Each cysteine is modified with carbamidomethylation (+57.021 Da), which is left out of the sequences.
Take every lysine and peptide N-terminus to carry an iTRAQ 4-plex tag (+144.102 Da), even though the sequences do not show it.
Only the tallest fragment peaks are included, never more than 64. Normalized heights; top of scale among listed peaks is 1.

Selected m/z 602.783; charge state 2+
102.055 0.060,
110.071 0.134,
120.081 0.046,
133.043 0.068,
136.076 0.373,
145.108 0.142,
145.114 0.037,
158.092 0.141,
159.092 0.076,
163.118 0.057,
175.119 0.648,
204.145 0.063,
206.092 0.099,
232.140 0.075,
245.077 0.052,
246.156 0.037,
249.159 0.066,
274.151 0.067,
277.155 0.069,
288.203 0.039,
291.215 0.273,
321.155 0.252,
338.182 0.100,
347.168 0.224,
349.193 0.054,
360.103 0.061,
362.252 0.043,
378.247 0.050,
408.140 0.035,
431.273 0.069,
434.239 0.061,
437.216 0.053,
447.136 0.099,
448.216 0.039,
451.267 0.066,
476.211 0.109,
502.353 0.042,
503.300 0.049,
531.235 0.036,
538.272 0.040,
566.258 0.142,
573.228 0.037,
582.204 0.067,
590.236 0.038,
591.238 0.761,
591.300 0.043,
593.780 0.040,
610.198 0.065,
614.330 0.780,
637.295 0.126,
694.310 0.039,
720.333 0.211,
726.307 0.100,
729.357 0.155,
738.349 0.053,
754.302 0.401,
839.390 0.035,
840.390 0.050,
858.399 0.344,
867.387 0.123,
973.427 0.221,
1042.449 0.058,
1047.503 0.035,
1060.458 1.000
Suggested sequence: SDEDYLYR
P(correct): 99%
Formula: C50[13C]3H77N12[15N]O19 | Monoisotopic mass: 1203.5530 Da | Intensity explained: 63% | Bond coverage: 7 of 7 | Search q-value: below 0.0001 | Taxon: Mus musculus | Neutral mass: 1203.551 Da
Peak identities: 102.055 (E immonium); 136.076 (Y immonium); 145.108 (whole tag); 158.092 (y1-NH3); 175.119 (y1); 204.145 (a1); 232.140 (b1); 245.077 (int(DE)); 249.159 (int(YL-CO)); 277.155 (int(YL)); 321.155 (y2-NH3); 338.182 (y2); 347.168 (b2); 360.103 (int(DED)); 408.140 (int(EDY)); 434.239 (y3-NH3); 448.216 (a3); 451.267 (y3); 476.211 (b3); 573.228 (b4-H2O); 591.238 (b4); 593.780 (precursor-H2O²⁺); 614.330 (y4); 726.307 (a5); 729.357 (y5); 754.302 (b5); 839.390 (a6); 840.390 (y6-H2O); 858.399 (y6); 867.387 (b6); 973.427 (y7)

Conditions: Taxonomy: Mus musculus. Sample details: material: sperm; itraq mix: Cmtm4 knockout and wild type. Enzymatic digestion was performed using trypsin. Instrument | Q Exactive.